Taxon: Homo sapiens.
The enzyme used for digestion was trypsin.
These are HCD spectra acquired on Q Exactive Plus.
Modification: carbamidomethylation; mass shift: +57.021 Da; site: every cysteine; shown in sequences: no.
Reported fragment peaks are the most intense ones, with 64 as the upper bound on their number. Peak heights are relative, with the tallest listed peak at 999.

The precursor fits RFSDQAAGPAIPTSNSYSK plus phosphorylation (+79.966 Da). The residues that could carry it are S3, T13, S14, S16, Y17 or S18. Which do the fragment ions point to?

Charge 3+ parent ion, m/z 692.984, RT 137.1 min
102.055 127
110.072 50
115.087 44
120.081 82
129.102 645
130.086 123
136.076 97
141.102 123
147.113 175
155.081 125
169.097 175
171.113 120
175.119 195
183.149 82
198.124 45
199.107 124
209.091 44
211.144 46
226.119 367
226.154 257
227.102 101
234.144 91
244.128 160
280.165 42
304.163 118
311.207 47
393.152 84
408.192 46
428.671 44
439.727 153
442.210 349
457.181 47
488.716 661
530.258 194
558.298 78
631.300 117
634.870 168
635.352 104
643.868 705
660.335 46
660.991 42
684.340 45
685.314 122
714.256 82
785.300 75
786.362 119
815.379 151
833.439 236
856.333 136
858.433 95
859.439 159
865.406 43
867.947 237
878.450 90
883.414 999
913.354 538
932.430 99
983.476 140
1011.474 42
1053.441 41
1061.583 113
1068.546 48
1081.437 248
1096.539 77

Assigned site S3: RFS(+79.97)DQAAGPAIPTSNSYSK. The signal assigned to y8++ at 442.210, y8+ at 883.414 and b8+ at 913.354 is compatible with S3 and not with T13. ion(s): y8++ at 442.210, y8+ at 883.414 and b8+ at 913.354 | fits: S3 | does not fit: S14. S3, not S16, is consistent with y8++ at 442.210, y8+ at 883.414 and b8+ at 913.354.

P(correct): 99%
Peaks accounted for: 147.113 is y1+; 234.144 is y2+; 199.107 is y3++; 685.314 is y6+; 786.362 is y7+; 883.414 is y8+; 442.210 is y8++; 714.256 is b5+; 785.300 is b6+; 393.152 is b6++; 856.333 is b7+; 428.671 is b7++; 913.354 is b8+; 457.181 is b8++; 1081.437 is b10+; 129.102 is y1-H2O+; 130.086 is y1-NH3+; 865.406 is y8-H2O+; 815.379 is b8-H3PO4+; 408.192 is b8-H3PO4++; 983.476 is b10-H3PO4+; 226.119 is int. AGP; 120.081 is F immonium; 136.076 is Y immonium